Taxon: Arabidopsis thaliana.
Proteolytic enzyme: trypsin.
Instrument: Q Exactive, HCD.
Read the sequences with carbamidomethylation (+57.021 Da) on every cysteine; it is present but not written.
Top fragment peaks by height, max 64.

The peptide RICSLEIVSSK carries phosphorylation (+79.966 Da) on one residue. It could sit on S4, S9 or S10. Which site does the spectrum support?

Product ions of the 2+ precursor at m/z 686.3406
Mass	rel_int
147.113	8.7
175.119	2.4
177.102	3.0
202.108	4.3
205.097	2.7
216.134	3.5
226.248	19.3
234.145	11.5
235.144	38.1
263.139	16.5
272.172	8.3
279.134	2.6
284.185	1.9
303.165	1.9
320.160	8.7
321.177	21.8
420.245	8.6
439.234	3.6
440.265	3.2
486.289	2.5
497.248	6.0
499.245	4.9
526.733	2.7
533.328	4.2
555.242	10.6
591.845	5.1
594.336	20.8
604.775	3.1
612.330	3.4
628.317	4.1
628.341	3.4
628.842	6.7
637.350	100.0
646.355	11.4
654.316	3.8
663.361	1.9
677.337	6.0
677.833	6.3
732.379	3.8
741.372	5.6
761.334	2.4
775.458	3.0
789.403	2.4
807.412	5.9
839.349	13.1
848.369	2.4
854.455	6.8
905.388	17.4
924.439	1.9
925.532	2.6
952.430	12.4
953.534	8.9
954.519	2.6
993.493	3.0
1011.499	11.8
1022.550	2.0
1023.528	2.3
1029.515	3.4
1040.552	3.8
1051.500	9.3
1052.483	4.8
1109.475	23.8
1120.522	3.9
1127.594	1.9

S4 accounts for y3 at 321.177, b6 at 839.349 and b7 at 952.430, which S9 cannot do. With the modification on S4 there is a fit to y3 at 321.177, b6 at 839.349 and b7 at 952.430; with it on S10 there is not. Modification site S4, peptide RICS[Phospho]LEIVSSK.

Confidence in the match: almost certain
Assigned peaks:
- y1, 147.113
- y2, 234.145
- y3, 321.177
- y4, 420.245
- y5, 533.328
- y7, 775.458
- b6, 839.349
- b7, 952.430
- b8, 1051.500
- y2-H2O, 216.134
- y3-H2O, 303.165
- y8-H2O, 924.439
- b4-H3PO4, 499.245
- b5-H3PO4, 612.330
- b6-H3PO4, 741.372
- b7-H3PO4, 854.455
- b9-H3PO4, 1040.552
- b9-H2O, 1120.522
- b10-H3PO4, 1127.594
- b10-NH3^2+, 604.775
- p-H3PO4^2+, 637.350
- p-H2O^2+, 677.337
- p-H2O^2+ isotope, 677.833